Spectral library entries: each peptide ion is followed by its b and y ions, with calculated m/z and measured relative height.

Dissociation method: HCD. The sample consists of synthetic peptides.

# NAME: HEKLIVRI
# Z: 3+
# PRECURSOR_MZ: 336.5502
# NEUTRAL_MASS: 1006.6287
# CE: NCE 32
Peak m/z,Relative,Ion
132.102,0.020,y1
254.648,0.090,b4²⁺
267.109,0.420,b2
288.203,0.100,y2
387.271,1.000,y3
395.204,0.150,b3
500.355,0.500,y4
508.288,0.060,b4
613.440,0.070,y5

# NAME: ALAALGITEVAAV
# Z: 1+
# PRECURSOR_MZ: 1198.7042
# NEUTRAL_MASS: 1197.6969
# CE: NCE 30
Peak m/z,Relative,Ion
185.128,0.080,b2
256.166,0.310,b3
327.203,0.470,b4
440.287,0.290,b5
497.308,1.000,b6
610.392,0.330,b7
711.440,0.180,b8
840.483,0.220,b9
939.551,0.160,b10
1010.588,0.100,b11

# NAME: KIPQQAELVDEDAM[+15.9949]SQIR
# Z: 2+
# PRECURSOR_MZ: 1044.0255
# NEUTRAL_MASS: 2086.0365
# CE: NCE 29
Peak m/z,Relative,Ion
175.119,0.100,y1
242.186,0.040,b2
288.203,0.030,y2
416.262,0.030,y3
467.298,0.020,b4
503.294,0.070,y4
650.329,0.050,y5
666.393,0.020,b6
721.366,0.170,y6
795.436,0.030,b7
810.880,0.030,y14²⁺
836.393,0.060,y7
908.520,0.040,b8
923.436,1.000,y16²⁺
965.436,0.150,y8
979.978,0.070,y17²⁺
1007.588,0.040,b9
1080.463,0.270,y9
1122.615,0.030,b10
1179.531,0.180,y10
1292.615,0.080,y11
1421.658,0.040,y12
1492.695,0.070,y13

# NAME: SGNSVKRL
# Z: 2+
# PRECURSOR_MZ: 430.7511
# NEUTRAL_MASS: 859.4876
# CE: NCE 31
Peak m/z,Relative,Ion
145.061,0.400,b2
259.104,0.220,b3
288.203,0.200,y2
301.703,0.310,y5²⁺
346.136,0.120,b4
358.724,0.230,y6²⁺
365.204,0.130,b7²⁺
387.235,0.410,y7²⁺
416.298,0.600,y3
515.366,0.570,y4
602.398,1.000,y5
716.441,0.440,y6
773.463,0.130,y7

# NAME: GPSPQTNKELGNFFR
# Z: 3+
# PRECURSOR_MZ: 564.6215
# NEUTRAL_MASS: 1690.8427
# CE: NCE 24
Peak m/z,Relative,Ion
155.081,0.230,b2
175.119,0.020,y1
242.114,0.320,b3
322.187,0.020,y2
377.206,0.020,y6²⁺
467.225,0.020,b5
469.256,0.050,y3
470.230,0.060,b9²⁺
505.775,0.030,y8²⁺
526.772,0.080,b10²⁺
555.283,0.010,b11²⁺
562.796,0.030,y9²⁺
583.299,0.060,y4
613.320,0.120,y10²⁺
640.320,0.280,y5
677.349,0.070,y11²⁺
725.875,1.000,y12²⁺
753.404,0.100,y6
769.392,0.590,y13²⁺
810.410,0.010,b8
882.447,0.040,y7
939.453,0.020,b9

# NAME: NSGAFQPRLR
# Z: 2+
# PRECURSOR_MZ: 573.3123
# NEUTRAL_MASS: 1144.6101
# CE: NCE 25
Peak m/z,Relative,Ion
175.119,1.000,y1
202.082,0.375,b2
259.104,0.344,b3
288.203,0.219,y2
330.141,0.469,b4
472.775,0.344,y8²⁺
477.209,0.219,b5
516.291,0.438,y9²⁺
541.357,0.688,y4
605.268,0.094,b6
669.415,0.125,y5
816.484,0.312,y6
858.422,0.156,b8
944.542,0.125,y8
971.506,0.969,b9

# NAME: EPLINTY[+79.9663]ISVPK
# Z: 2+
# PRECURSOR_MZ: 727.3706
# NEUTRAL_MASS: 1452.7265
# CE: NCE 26
Peak m/z,Relative,Ion
147.113,0.040,y1
227.103,0.020,b2
244.166,0.940,y2
340.187,0.080,b3
343.234,0.050,y3
430.266,0.090,y4
453.271,0.060,b4
501.239,0.030,y8²⁺
543.350,0.090,y5
557.781,0.110,y9²⁺
567.314,0.020,b5
614.323,0.060,y10²⁺
662.849,0.100,y11²⁺
786.380,0.160,y6
887.427,0.320,y7
1001.470,1.000,y8
1111.507,0.020,b9
1114.554,0.160,y9
1210.576,0.050,b10
1227.638,0.070,y10

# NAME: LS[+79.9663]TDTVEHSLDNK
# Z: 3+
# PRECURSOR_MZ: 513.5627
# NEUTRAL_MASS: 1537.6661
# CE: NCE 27
Peak m/z,Relative,Ion
147.113,0.210,y1
261.156,1.000,y2
281.090,0.170,b2
357.182,0.110,y6²⁺
376.183,0.110,y3
421.704,0.080,y7²⁺
471.238,0.110,y8²⁺
489.267,0.080,y4
521.762,0.400,y9²⁺
576.299,0.300,y5
579.275,0.390,y10²⁺
582.253,0.110,b10²⁺
629.799,0.520,y11²⁺
842.400,0.350,y7
941.469,0.120,y8
1042.516,0.090,y9

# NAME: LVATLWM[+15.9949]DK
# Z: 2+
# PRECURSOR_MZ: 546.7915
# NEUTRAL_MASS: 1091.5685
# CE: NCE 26
Peak m/z,Relative,Ion
213.160,0.420,b2
262.140,0.010,y2
284.197,0.090,b3
385.245,0.040,b4
409.175,0.040,y3
440.715,0.030,y7²⁺
498.329,0.010,b5
595.254,0.180,y4
708.339,0.120,y5
809.386,0.310,y6
880.423,1.000,y7
979.492,0.070,y8